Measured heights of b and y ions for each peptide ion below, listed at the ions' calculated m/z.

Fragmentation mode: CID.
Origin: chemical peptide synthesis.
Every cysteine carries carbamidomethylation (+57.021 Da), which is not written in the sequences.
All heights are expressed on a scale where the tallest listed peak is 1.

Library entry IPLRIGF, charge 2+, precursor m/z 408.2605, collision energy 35
-----
166.086:0.12 <y1>
211.144:0.17 <b2>
223.108:0.02 <y2>
324.228:0.01 <b3>
325.721:0.34 <b6^2>
336.192:0.02 <y3>
351.719:1.00 <y6^2>
480.329:0.01 <b4>
492.293:0.02 <y4>
593.413:0.02 <b5>
605.377:0.74 <y5>
650.435:0.19 <b6>
702.430:0.23 <y6>
-----

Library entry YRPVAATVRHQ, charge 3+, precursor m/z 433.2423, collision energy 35
-----
147.076:0.17 <y1>
258.650:0.02 <b4^2>
270.156:0.04 <y4^2>
284.135:0.06 <y2>
294.169:0.10 <b5^2>
320.172:0.07 <b2>
320.680:0.25 <y5^2>
329.687:0.16 <b6^2>
356.198:0.18 <y6^2>
380.211:0.11 <b7^2>
391.717:0.07 <y7^2>
417.224:0.03 <b3>
440.236:0.15 <y3>
441.251:0.03 <y8^2>
489.778:0.08 <y9^2>
507.796:0.22 <b9^2>
516.293:0.13 <b4>
539.305:0.30 <y4>
567.828:0.30 <y10^2>
576.325:1.00 <b10^2>
587.330:0.29 <b5>
640.353:0.27 <y5>
658.367:0.22 <b6>
711.390:0.08 <y6>
759.415:0.06 <b7>
782.427:0.02 <y7>
858.483:0.01 <b8>
-----

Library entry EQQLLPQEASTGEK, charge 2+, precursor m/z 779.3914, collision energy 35
-----
258.108:0.01 <b2>
386.167:0.01 <b3>
499.251:0.09 <b4>
521.257:0.02 <y5>
586.812:0.02 <y11^2>
592.294:0.03 <y6>
612.335:0.18 <b5>
650.841:0.07 <y12^2>
709.388:0.01 <b6>
714.870:0.03 <y13^2>
721.336:0.06 <y7>
837.446:0.05 <b7>
946.448:1.00 <y9>
966.489:0.01 <b8>
1037.526:0.01 <b9>
1059.532:0.16 <y10>
1124.558:0.01 <b10>
1172.616:0.04 <y11>
1300.674:0.02 <y12>
1411.670:0.01 <b13>
-----

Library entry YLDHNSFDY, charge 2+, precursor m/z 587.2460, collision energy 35
-----
182.081:0.19 <y1>
277.155:0.05 <b2>
297.108:0.42 <y2>
439.196:0.01 <b7^2>
444.177:0.05 <y3>
496.709:1.00 <b8^2>
505.714:0.04 <y8^2>
529.241:0.03 <b4>
531.209:0.02 <y4>
643.283:0.06 <b5>
645.251:0.02 <y5>
730.315:0.12 <b6>
782.310:0.01 <y6>
877.384:0.69 <b7>
897.337:0.16 <y7>
992.411:0.78 <b8>
1010.421:0.03 <y8>
-----

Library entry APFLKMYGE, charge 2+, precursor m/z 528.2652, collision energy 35
-----
169.097:0.05 <b2>
205.082:0.06 <y2>
316.166:0.08 <b3>
368.145:0.04 <y3>
426.228:0.01 <b7^2>
429.250:0.08 <b4>
444.220:0.21 <y7^2>
492.747:1.00 <y8^2>
499.186:0.04 <y4>
557.345:0.03 <b5>
627.281:0.29 <y5>
688.385:0.04 <b6>
740.365:0.24 <y6>
851.448:0.11 <b7>
887.433:0.34 <y7>
908.470:0.05 <b8>
984.486:0.01 <y8>
-----

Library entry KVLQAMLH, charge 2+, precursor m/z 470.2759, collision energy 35
-----
156.077:0.50 <y1>
228.171:0.10 <b2>
235.160:0.01 <b4^2>
269.161:0.22 <y2>
341.255:0.09 <b3>
356.694:0.05 <y6^2>
392.741:0.03 <b7^2>
400.201:0.12 <y3>
406.228:0.02 <y7^2>
540.350:0.08 <b5>
599.297:0.19 <y5>
671.391:0.14 <b6>
712.381:1.00 <y6>
784.475:0.86 <b7>
811.449:0.58 <y7>
-----